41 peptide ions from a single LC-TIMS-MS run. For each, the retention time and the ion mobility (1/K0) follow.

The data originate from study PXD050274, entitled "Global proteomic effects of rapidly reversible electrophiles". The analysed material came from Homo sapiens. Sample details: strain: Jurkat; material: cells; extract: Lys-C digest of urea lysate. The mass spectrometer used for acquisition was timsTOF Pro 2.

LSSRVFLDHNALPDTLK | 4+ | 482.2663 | 31.9 min | 0.819
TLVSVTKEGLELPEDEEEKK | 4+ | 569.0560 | 30.7 min | 0.860
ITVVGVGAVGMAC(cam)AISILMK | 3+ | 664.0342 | 56.7 min | 0.941
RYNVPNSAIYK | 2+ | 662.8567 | 23.3 min | 0.922
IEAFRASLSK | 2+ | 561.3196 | 24.6 min | 0.871
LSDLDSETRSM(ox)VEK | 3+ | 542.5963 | 21.0 min | 0.813
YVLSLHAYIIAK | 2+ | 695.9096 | 35.9 min | 1.026
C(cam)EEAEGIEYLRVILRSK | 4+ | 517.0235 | 40.0 min | 0.760
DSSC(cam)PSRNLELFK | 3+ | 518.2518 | 29.9 min | 0.765
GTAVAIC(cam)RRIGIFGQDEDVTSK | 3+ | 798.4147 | 31.3 min | 0.941
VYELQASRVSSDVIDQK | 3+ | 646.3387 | 28.9 min | 0.910
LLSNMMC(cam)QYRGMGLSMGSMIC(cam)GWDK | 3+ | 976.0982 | 45.0 min | 0.989
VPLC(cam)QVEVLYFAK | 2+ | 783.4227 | 41.9 min | 1.073
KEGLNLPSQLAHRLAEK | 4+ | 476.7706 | 29.6 min | 0.746
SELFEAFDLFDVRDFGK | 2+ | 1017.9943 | 51.1 min | 1.232
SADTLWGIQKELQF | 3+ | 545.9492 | 45.2 min | 0.772
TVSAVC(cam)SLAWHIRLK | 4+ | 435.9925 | 35.0 min | 0.720
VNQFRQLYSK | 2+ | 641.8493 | 23.6 min | 0.911
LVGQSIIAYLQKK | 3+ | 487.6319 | 37.9 min | 0.771
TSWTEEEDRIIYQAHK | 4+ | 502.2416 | 30.5 min | 0.733
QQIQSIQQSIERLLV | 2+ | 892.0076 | 48.5 min | 1.088
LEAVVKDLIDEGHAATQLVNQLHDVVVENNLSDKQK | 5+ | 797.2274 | 48.1 min | 1.011
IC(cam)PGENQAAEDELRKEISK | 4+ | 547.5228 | 27.7 min | 0.782
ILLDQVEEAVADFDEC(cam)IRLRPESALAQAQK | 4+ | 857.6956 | 50.8 min | 0.997
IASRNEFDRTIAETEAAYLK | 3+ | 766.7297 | 35.2 min | 0.964
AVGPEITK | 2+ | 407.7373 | 20.1 min | 0.705
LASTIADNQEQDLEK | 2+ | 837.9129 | 25.1 min | 1.029
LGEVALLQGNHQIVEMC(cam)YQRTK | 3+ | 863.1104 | 33.5 min | 1.064
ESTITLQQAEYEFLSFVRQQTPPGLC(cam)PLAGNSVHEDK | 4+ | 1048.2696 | 53.0 min | 1.081
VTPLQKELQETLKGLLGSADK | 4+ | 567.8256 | 47.7 min | 0.812
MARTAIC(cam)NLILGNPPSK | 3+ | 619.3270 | 35.1 min | 0.856
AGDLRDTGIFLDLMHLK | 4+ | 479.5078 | 44.2 min | 0.790
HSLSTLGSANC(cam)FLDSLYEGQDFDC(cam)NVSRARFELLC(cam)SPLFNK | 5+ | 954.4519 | 48.5 min | 1.079
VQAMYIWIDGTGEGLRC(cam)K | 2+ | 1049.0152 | 38.5 min | 1.258
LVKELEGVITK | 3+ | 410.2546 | 29.6 min | 0.754
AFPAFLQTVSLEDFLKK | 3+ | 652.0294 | 49.4 min | 0.888
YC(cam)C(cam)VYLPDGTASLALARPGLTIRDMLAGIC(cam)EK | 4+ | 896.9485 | 47.8 min | 1.081
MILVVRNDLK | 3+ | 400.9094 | 29.3 min | 0.763
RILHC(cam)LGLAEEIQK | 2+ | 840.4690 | 27.8 min | 1.055
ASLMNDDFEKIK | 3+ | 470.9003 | 29.5 min | 0.750
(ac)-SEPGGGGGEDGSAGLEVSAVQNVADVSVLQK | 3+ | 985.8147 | 43.2 min | 1.186